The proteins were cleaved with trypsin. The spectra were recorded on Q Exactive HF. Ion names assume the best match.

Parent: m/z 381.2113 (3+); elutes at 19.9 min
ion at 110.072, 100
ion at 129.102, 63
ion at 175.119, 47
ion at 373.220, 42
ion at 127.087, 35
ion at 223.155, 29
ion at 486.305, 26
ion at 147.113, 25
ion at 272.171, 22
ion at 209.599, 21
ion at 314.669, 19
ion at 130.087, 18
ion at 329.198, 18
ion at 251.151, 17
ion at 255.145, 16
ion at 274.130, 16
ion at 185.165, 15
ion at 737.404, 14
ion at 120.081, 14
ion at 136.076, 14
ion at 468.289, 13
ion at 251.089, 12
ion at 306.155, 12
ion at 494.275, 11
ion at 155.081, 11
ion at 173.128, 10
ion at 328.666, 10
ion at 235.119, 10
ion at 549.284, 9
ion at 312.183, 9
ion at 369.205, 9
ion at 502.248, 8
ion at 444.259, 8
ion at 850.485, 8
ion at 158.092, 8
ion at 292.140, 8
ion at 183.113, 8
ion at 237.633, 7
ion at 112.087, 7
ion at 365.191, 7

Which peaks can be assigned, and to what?
110.072 immonium H | 112.087 immonium R-NH3 | 127.087 a_2 | 155.081 b_2 | 158.092 y_1-NH3 | 175.119 y_1 | 223.155 int. HI-CO | 235.119 int. PH | 251.151 int. HI | 255.145 y_2-NH3 | 272.171 y_2 | 274.130 b_3-H2O | 292.140 b_3 | 312.183 y_5^2 | 328.666 b_6^2 | 365.191 int. HIN | 369.205 y_6^2 | 373.220 y_3 | 468.289 y_4-H2O | 486.305 y_4 | 494.275 y_8^2 | 502.248 int. HINH | 737.404 y_6 | 850.485 y_7

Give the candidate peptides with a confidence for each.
{"GPHINHLTPR": "very strong"}